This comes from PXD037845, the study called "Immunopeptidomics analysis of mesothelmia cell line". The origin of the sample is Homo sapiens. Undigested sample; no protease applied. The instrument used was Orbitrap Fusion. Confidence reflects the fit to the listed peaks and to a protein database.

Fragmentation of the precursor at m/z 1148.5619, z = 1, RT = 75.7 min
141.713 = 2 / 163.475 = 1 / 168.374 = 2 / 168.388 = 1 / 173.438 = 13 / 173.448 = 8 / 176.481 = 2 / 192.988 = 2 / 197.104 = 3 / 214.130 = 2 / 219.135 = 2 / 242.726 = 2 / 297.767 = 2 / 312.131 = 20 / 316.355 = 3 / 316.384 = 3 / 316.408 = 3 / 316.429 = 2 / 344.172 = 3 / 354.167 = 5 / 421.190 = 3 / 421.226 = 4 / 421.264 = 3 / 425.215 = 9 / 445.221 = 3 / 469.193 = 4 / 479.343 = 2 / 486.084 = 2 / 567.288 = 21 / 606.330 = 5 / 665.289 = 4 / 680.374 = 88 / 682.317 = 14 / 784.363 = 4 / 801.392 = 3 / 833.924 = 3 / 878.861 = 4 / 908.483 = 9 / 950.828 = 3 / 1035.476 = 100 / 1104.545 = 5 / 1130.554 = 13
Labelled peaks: 219.135 = y2 +SI | 680.374 = y6 | 908.483 = y8 +ID | 354.167 = b3 +[Gln->pyro-Glu]-QEI | 469.193 = b4 +D | 682.317 = b6 +GR | 606.330 = y5-NH3 | 665.289 = b6-NH3 | 1130.554 = precursor-H2O
Candidates: {"[Gln->pyro-Glu]-QEIDGRFTSI": "high"}
Modified residues: cyclisation to pyroglutamate on the N-terminus
Elemental formula: C50H77N13O18
Calculated mass: 1147.5510 Da
Error: +3.2 ppm
Share of listed intensity explained: 37%
Backbone bonds with an ion: 5 of 9
Protein's organism: Homo sapiens
Observed mass: 1147.555 Da